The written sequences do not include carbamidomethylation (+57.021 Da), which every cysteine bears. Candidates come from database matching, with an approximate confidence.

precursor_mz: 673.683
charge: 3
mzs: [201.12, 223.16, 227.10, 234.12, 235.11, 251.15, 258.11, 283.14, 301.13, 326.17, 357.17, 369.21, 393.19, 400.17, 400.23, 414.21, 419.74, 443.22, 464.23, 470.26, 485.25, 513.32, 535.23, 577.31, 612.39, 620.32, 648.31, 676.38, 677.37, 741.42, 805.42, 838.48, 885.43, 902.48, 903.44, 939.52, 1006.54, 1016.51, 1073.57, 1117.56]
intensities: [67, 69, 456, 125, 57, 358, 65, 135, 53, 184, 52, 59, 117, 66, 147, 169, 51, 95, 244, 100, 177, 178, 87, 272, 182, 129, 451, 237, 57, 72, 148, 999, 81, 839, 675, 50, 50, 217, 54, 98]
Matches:
1. IHYAYPTGLTPEVIAAM[Oxidation]R | secure, 99%
Formula: C92H143N23O26S
Monoisotopic mass: 2018.0295 Da
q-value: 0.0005
Stretches of unproven order: I1-H2, P6-G8, A16-R18
Fragment matches: a2+ at 223.16; internal PE at 227.10; b4-H2O++ at 234.12; internal YA at 235.11; b2+ at 251.15; internal HY at 301.13; internal PEV at 326.17; internal PTGL at 369.21; y3+ at 393.19; y4-CH4SO+ at 400.23; b3+ at 414.21; b8-H2O++ at 443.22; y4+ at 464.23; internal PTGLT at 470.26; b4+ at 485.25; y5-CH4SO+ at 513.32; internal HYAY at 535.23; y5+ at 577.31; y6-CH4SO+ at 612.39; b5+ at 648.31; y6+ at 676.38; y13-H2O++ at 677.37; y7-CH4SO+ at 741.42; y7+ at 805.42; y8-CH4SO+ at 838.48; b8-H2O+ at 885.43; y8+ at 902.48; b8+ at 903.44; b9+ at 1016.51; b10+ at 1117.56

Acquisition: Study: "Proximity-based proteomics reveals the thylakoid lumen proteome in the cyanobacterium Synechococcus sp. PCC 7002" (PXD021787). Species in the dataset: Synechococcus sp. and Picosynechococcus sp. PCC 7002. Proteins were proteolysed with trypsin. These spectra were measured on Q Exactive HF-X. Fragments with a clear isotope pattern were recalculated as singly charged ions.